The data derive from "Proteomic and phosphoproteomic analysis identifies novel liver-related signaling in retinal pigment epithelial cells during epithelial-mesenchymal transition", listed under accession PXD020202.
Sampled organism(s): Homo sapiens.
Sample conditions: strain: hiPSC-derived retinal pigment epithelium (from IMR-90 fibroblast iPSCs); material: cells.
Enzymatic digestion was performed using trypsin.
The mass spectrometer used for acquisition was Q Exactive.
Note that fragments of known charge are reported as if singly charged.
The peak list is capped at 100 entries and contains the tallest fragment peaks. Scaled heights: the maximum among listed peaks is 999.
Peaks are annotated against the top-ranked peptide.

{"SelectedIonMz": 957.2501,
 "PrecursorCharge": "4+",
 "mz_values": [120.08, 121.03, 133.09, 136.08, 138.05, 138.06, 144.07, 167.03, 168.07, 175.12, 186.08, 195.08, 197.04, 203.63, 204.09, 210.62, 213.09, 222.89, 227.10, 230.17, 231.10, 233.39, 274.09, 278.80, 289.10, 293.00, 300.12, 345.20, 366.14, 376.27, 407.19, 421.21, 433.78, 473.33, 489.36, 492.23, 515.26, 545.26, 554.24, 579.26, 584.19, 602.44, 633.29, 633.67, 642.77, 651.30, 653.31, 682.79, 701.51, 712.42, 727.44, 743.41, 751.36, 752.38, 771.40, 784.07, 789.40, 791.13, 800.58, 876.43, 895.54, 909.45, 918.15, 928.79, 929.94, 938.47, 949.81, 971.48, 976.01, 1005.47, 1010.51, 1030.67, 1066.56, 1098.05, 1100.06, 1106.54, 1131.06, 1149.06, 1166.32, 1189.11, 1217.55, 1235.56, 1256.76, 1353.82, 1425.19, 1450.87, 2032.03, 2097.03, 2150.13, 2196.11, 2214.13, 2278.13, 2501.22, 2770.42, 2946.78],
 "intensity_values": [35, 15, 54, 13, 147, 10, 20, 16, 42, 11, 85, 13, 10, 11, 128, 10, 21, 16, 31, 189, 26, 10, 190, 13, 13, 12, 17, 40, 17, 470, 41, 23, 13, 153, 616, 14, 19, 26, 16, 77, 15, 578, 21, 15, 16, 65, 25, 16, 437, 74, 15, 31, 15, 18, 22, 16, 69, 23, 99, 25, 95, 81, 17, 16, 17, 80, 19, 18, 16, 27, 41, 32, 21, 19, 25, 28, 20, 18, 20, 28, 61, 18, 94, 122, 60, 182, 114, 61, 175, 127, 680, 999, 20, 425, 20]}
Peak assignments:
y1	376.27
y2	489.36
y3	602.44
y4	701.51
y5	800.58
y7	1030.67
y9	1256.76
y10	1353.82
y11	1450.87
b1	345.20
b2	492.23
b3	579.26
b5	789.40
b6	876.43
b7	1005.47
b9	1235.56
b16²⁺	1098.05
b3-CH4SO	515.26
b5-H2O	771.40
b9-H2O	1217.55
b15-CH4SO	2032.03
b17-H3PO4	2278.13
int ET-H2O	213.09
int PE	227.10
int ET	231.10
int PPPE	421.21
int PPETE	554.24
int PPPETE	651.30
int PPETEV	653.31
cleaved tag	230.17
Peptide: [TMT6plex]-DM[Oxidation]SPLSETEM[Oxidation]ALGK[TMT6plex]DVT[Phospho]PPPETEVVLIK[TMT6plex]
Conf.: 0.95
Not ruled out: [TMT6plex]-DM[Oxidation]SPLSET[Phospho]EM[Oxidation]ALGK[TMT6plex]DVTPPPETEVVLIK[TMT6plex] (confidence 0.05)
The peaks do not settle the modification site.
PTMs: a TMT 6/10/11-plex tag on the N-terminus, oxidation on M2, oxidation on M10, a TMT 6/10/11-plex tag on K14, phosphorylation on T17 and a TMT 6/10/11-plex tag on K28 | Molecular formula: C156[13C]12H281N33[15N]3O57PS2 | Precursor error: +0.6 ppm | Intensity explained: 56% | Organism: Homo sapiens | Order not shown by the fragments: P4-L5, T8-E9, M10-V16, P20-E21, T22-E23